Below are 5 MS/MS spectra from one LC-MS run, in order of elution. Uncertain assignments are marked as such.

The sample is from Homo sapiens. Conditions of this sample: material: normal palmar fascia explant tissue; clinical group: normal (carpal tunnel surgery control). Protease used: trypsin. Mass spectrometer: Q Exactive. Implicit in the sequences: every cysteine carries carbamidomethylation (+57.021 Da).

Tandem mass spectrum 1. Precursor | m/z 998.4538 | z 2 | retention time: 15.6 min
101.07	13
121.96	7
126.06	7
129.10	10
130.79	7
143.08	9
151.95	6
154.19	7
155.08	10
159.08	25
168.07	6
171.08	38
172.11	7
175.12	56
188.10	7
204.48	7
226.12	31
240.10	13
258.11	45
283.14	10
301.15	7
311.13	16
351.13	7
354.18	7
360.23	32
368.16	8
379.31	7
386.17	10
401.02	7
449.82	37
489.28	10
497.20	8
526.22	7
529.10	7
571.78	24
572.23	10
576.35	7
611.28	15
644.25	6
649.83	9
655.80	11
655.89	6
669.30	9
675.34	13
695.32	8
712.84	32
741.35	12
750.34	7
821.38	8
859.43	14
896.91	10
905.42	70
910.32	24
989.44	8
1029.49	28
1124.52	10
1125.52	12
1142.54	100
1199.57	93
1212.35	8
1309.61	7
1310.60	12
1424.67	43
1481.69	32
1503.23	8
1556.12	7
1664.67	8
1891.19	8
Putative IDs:
#1 GEP[+15.9949]GSAGPQGP[+15.9949]P[+15.9949]GPSGEEGKR: fair
Interpreted peaks: y11 1142.54; y12 1199.57; y19(2+) 905.42; y1 175.12; internal-P[+15.9949]GS 258.11; y14 1424.67; internal-P[+15.9949]G 171.08; y15 1481.69; y3 360.23; y14(2+) 712.84; internal-PQ 226.12; y10 1029.49; a2 159.08; y11(2+) 571.78; y8 859.43; Imm-Q 101.07; internal-P[+15.9949]GS-H2O 240.10; y6 675.34; y15(2+) 741.35; y13-NH3 1310.60; y11-NH3 1125.52; y13-NH3(2+) 655.80; y4 489.28; b7 572.23; internal-P[+15.9949]GSAG 386.17; y19-NH3(2+) 896.91; internal-GP 155.08; internal-GPQ 283.14; y11-H2O 1124.52; internal-P[+15.9949]G-CO 143.08; b6-H2O 497.20; precursor-H2O(2+) 989.44; y13-H2O 1309.61; internal-AGPQ 354.18

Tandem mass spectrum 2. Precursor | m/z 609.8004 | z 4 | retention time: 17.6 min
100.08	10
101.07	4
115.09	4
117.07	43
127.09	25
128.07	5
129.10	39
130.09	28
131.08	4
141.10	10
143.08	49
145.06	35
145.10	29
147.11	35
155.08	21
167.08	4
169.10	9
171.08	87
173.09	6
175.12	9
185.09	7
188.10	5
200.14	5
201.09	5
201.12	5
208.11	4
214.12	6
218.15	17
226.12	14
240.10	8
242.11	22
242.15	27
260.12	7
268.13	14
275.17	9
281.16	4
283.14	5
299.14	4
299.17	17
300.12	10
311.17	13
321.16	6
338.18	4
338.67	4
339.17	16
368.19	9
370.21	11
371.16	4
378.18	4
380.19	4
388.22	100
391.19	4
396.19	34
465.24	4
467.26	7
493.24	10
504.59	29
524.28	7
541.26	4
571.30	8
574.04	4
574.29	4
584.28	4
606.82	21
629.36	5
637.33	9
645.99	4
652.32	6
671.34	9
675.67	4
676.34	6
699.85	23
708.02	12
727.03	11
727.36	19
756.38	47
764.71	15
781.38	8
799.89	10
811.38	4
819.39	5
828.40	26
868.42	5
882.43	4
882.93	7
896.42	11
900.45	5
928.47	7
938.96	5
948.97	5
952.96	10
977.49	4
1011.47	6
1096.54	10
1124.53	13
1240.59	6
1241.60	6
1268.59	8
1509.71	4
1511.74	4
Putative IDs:
#1 GSP[+15.9949]GPAGP[+15.9949]KGSP[+15.9949]GEAGRP[+15.9949]GEAGLP[+15.9949]GAK: tentative
#2 GSPGP[+15.9949]AGP[+15.9949]KGSP[+15.9949]GEAGRP[+15.9949]GEAGLP[+15.9949]GAK: speculative
Same sequence; the site is what is uncertain.
Interpreted peaks (first sequence): y4 388.22; internal-P[+15.9949]G 171.08; internal-P[+15.9949]G-CO 143.08; y16(2+) 756.38; a2 117.07; y1-H2O 129.10; b2 145.06; y1 147.11; internal-P[+15.9949]GPAG 396.19; y16(3+) 504.59; y1-NH3 130.09; internal-P[+15.9949]K 242.15; y18(2+) 828.40; internal-GP-CO 127.09; y15(2+) 699.85; internal-AGP[+15.9949] 242.11; internal-GP 155.08; y13(2+) 606.82; y24(3+)+i 727.36; y2 218.15; internal-GP[+15.9949]K 299.17; internal-P[+15.9949]GPA 339.17; y25(3+) 764.71; internal-P[+15.9949]GP 268.13; internal-GPA 226.12; y23(3+) 708.02; y24(3+) 727.03; y4-H2O 370.21; internal-PA-CO 141.10; internal-P[+15.9949]GE 300.12; y17(2+) 799.89; y14(2+) 671.34; y3 275.17; internal-PA 169.10; y12(2+) 571.30; b3-H2O 240.10; b9 781.38; internal-PAGP[+15.9949]K 467.26; y10 928.47; internal-PAGP[+15.9949]KG 524.28; internal-SP[+15.9949]-CO 173.09; y20(2+) 948.97; internal-GPAG 283.14; y18-H2O(2+) 819.39; y2-H2O 200.14; y2-NH3 201.12; internal-SP[+15.9949] 201.09; y7 629.36; y21(2+) 977.49; y16 1511.74; b18(2+) 811.38; y22(3+) 675.67; internal-P[+15.9949]GEAGR 584.28; b18(3+) 541.26; b9(2+) 391.19; internal-P[+15.9949]GEA 371.16

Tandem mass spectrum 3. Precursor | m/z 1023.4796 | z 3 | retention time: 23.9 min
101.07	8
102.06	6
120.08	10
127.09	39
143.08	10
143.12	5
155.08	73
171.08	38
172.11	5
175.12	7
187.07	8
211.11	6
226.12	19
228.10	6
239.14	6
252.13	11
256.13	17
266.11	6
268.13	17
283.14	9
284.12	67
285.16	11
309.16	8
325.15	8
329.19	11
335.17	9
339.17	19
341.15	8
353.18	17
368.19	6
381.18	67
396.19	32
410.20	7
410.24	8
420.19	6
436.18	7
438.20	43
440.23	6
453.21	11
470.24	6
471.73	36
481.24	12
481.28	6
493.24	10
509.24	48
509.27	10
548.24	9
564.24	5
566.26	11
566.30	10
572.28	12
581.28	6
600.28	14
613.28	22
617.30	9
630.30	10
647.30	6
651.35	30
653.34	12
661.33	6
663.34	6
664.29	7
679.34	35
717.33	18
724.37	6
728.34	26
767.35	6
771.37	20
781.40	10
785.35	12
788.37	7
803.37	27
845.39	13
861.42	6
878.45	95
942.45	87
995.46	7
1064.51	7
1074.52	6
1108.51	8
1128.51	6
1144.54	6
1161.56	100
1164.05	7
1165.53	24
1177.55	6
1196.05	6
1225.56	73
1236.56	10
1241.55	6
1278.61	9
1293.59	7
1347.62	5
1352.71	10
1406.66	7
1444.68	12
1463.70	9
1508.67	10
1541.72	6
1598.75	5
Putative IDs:
#1 GLP[+15.9949]GPP[+15.9949]GAP[+15.9949]GPQGFQGPPGEPGEPGASGPM[+15.9949]GPR: speculative
#2 GLP[+15.9949]GPP[+15.9949]GAP[+15.9949]GPQGFQGPPGEPGEPGASGP[+15.9949]MGPR: speculative
Same sequence; the site is what is uncertain.
Interpreted peaks (first sequence): y13-CH4SO 1161.56; y10-CH4SO 878.45; y10 942.45; y13 1225.56; internal-PGE 284.12; internal-P[+15.9949]GPP[+15.9949] 381.18; internal-P[+15.9949]GPP[+15.9949]GA 509.24; internal-P[+15.9949]GPP[+15.9949]G 438.20; y10(2+) 471.73; b8 679.34; internal-P[+15.9949]GPQ 396.19; a8 651.35; y17(2+) 803.37; y13(2+) 613.28; y17-CH4SO(2+) 771.37; internal-PP[+15.9949]GA 339.17; internal-PGA 226.12; y7 717.33; internal-P[+15.9949]GP 268.13; internal-P[+15.9949]GPQGF 600.28; y9 845.39; y16-CH4SO 1444.68; y7-CH4SO 653.34; internal-P[+15.9949]GPQG 453.21; y3 329.19; internal-GPP 252.13; y9-CH4SO 781.40; Imm-F 120.08; y16 1508.67; y6-CH4SO 566.30; y6 630.30; b14 1278.61; internal-GPQ 283.14; b16 1463.70; internal-GEPG 341.15; internal-GPP[+15.9949]G 325.15; internal-GPPG 309.16; Imm-Q 101.07; y8 788.37; y1 175.12; y12-CH4SO 1064.51; y17-CH4SO 1541.72; b12 1074.52; y12 1128.51; internal-PGE-H2O 266.11; Imm-E 102.06; y8-CH4SO 724.37; b8-H2O 661.33; y13-CH4SO(2+) 581.28; y18-CH4SO 1598.75; a2 143.12; y15-CH4SO 1347.62

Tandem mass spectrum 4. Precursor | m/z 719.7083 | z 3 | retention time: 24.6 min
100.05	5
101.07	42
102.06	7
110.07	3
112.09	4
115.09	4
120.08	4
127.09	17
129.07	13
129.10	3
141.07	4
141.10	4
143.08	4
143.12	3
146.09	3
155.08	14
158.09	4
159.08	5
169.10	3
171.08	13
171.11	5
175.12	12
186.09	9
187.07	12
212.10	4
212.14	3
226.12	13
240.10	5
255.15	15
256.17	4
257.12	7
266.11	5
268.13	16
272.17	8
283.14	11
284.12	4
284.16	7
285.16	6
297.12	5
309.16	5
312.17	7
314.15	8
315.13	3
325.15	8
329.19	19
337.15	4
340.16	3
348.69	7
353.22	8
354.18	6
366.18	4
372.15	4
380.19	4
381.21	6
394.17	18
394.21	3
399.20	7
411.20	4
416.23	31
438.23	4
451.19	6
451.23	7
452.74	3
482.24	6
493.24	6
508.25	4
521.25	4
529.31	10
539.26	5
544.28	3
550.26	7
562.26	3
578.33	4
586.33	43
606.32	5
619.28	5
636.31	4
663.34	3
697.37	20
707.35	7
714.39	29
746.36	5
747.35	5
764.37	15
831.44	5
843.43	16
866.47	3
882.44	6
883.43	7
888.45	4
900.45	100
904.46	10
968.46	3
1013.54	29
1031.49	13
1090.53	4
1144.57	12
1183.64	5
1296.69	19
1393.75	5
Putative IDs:
#1 GAQGPAGPAGPP[+15.9949]GLIGEQGISGPR: fair
Interpreted peaks: y9 900.45; y6 586.33; a2 101.07; y4 416.23; y7 714.39; y10 1013.54; y14(2+) 697.37; y13 1296.69; y3 329.19; b5-NH3 394.17; internal-GP-CO 127.09; internal-GPP[+15.9949] 268.13; y8 843.43; b10 764.37; y2-NH3 255.15; internal-GP 155.08; internal-GPA 226.12; b13 1031.49; internal-P[+15.9949]G 171.08; b2 129.07; b14 1144.57; y1 175.12; internal-GE 187.07; internal-QGP 283.14; y5 529.31; internal-QG 186.09; b4 314.15; internal-GPP[+15.9949]G 325.15; y2 272.17; b3 257.12; internal-PAGPAG 451.23; internal-P[+15.9949]GL 284.16; y3-NH3 312.17; y7-H2O(2+) 348.69; Imm-E 102.06; y9-NH3 883.43; y4-NH3 399.20; b9 707.35; y6-NH3(2+) 285.16; internal-PP[+15.9949]GL 381.21; y9-H2O 882.44; internal-PAGPP[+15.9949]G 493.24; internal-AQGP 354.18; b6 482.24; b4-NH3 297.12; internal-GL 171.11; b3-NH3 240.10; internal-GE-CO 159.08; b7 539.26; y12 1183.64; b10-H2O 746.36; y14 1393.75; b8-NH3 619.28; b10-NH3 747.35; y1-NH3 158.09; Imm-R-NH3 112.09; b8 636.31; b7-H2O 521.25; internal-GEQG 372.15; internal-P[+15.9949]G-CO 143.08; b5 411.20; internal-PA-CO 141.10; internal-GL-CO 143.12; internal-PAGPA 394.21; internal-GEQ 315.13; internal-PA 169.10

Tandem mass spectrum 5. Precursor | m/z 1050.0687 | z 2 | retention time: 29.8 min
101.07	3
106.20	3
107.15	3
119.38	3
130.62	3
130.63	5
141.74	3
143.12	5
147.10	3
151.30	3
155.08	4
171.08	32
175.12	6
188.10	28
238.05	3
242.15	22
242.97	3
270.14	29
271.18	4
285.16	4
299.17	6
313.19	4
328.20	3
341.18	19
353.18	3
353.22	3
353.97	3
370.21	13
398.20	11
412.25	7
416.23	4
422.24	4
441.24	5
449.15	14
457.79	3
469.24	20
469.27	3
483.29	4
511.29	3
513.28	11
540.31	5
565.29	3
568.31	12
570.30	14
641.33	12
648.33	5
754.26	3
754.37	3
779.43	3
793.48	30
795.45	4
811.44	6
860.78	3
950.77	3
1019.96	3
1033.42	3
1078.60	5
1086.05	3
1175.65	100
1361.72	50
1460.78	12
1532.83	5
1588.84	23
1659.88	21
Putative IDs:
#1 GLP[+15.9949]GVAGAVGEPGPLGIAGPP[+15.9949]GAR: fair
Interpreted peaks: y13 1175.65; y15 1361.72; internal-P[+15.9949]G 171.08; internal-P[+15.9949]GV 270.14; y18 1588.84; internal-GIA 242.15; y19 1659.88; internal-P[+15.9949]GVAGA 469.24; b4 341.18; y6 570.30; y7 641.33; b7 568.31; y16 1460.78; y5 513.28; internal-P[+15.9949]GVAG 398.20; internal-VAGA 299.17; y9 811.44; y1 175.12; a7 540.31; y12 1078.60; a2 143.12; internal-PG 155.08; b5-H2O 422.24; a4 313.19; a6 483.29; y4 416.23; internal-GVAG 285.16; b6 511.29